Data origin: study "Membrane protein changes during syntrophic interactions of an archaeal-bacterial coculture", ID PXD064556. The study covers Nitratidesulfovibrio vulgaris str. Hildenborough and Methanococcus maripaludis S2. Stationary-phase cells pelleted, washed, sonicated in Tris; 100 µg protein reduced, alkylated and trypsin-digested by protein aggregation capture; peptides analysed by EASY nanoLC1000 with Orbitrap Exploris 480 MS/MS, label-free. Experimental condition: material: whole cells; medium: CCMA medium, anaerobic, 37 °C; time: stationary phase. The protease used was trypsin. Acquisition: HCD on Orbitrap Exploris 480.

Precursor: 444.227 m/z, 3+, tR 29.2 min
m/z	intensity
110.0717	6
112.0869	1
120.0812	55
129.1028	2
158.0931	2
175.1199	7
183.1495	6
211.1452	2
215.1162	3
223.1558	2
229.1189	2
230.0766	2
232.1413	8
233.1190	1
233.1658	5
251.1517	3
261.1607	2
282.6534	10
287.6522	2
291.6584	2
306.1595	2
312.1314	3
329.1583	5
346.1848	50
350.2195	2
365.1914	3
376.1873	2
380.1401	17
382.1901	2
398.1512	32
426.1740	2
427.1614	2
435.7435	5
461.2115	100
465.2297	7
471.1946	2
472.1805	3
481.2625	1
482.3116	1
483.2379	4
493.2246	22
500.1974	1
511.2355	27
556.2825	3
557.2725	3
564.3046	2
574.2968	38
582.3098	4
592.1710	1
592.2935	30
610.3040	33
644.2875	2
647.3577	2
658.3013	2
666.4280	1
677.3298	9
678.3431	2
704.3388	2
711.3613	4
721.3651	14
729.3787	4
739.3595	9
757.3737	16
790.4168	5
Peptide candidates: {"EMHIVFLDNGR": "99%"}
Mods: none | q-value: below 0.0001 | Source protein: Iron-sulfur cluster-binding protein (DVU_3033, Q726S3) | Order not fixed by the main ion series: E1-H3
Peak assignments: 175.1199 y1, 232.1413 y2, 346.1848 y3, 461.2115 y4, 574.2968 y5, 287.6522 y5²⁺, 721.3651 y6, 398.1512 b3, 511.2355 b4, 610.3040 b5, 757.3737 b6, 158.0931 y1-NH3, 215.1162 y2-NH3, 329.1583 y3-NH3, 556.2825 y5-H2O, 557.2725 y5-NH3, 704.3388 y6-NH3, 380.1401 b3-H2O, 493.2246 b4-H2O, 592.2935 b5-H2O, 739.3595 b6-H2O, 483.2379 a4, 582.3098 a5, 729.3787 a6, 223.1558 int. HI-CO, 229.1189 int. LD, 230.0766 int. DN, 233.1658 int. FL-CO, 251.1517 int. HI, 261.1607 int. FL, 350.2195 int. HIV, 376.1873 int. FLD, 382.1901 int. MHI, 481.2625 int. MHIV, 110.0717 immonium H, 112.0869 immonium R-NH3, 120.0812 immonium F